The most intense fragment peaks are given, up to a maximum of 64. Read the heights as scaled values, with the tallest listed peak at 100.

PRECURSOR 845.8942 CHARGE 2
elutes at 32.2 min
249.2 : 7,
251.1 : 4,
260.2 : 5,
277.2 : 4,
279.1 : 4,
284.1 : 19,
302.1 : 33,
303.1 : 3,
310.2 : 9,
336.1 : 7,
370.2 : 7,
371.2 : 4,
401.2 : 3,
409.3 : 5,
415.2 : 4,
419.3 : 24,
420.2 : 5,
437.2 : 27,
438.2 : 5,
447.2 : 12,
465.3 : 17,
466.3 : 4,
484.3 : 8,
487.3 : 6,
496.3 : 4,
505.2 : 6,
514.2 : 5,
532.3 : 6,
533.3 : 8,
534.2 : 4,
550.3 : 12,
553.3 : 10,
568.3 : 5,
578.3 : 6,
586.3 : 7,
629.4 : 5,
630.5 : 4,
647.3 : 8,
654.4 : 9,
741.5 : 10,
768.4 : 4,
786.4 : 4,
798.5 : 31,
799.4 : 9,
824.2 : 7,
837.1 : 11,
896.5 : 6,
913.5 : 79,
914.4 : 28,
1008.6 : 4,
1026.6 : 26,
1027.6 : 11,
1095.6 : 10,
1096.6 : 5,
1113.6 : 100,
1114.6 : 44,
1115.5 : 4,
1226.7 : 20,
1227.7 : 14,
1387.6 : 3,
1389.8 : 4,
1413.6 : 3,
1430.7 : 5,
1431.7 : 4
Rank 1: EGDYISLN[Deamidated]GSTGSVYK, 98%
Molecular formula: C73H111N17O29
Precursor error: +0.3 ppm
Matched intensity: 75%
Backbone bonds with an ion: 12 of 15
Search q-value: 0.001
Neutral mass: 1689.774 Da
Peak identities:
y11: 1113.6
y9: 913.5
y11 M+1: 1114.6
b3: 302.1
y8: 798.5
y9 M+1: 914.4
a4: 437.2
y10: 1026.6
y12: 1226.7
b3-H2O: 284.1
b4: 465.3
y12 M+1: 1227.7
b4-H2O: 447.2
a5: 550.3
precursor-H2O 2+: 837.1
y10 M+1: 1027.6
y11-H2O: 1095.6
y5: 553.3
y7: 741.5
y2: 310.2
y8 M+1: 799.4
y6: 654.4
b6-H2O: 647.3
b5: 578.3
y9-NH3: 896.5
y3: 409.3
y13: 1389.8
y10-H2O: 1008.6
y4: 496.3
b4 M+1: 466.3

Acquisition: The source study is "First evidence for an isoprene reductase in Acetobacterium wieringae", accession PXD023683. Pooled cell aggregates bead-beaten, 30 kDa filter washed, FASP with DTT/iodoacetamide and trypsin; nanoLC C18 30 min gradient, Orbitrap Fusion Lumos positive ESI data-dependent acquisition, label-free. Sample conditions: organism: enrichment culture (Acetobacterium wieringae and Comamonas sp.); material: cells; medium: H2/bicarbonate minimal medium; treatment: no isoprene; time: 10 days. Digestion protease: trypsin. Tandem mass spectra were obtained on Orbitrap Fusion Lumos by means of HCD fragmentation. Fragment tolerance: 0.5 m/z.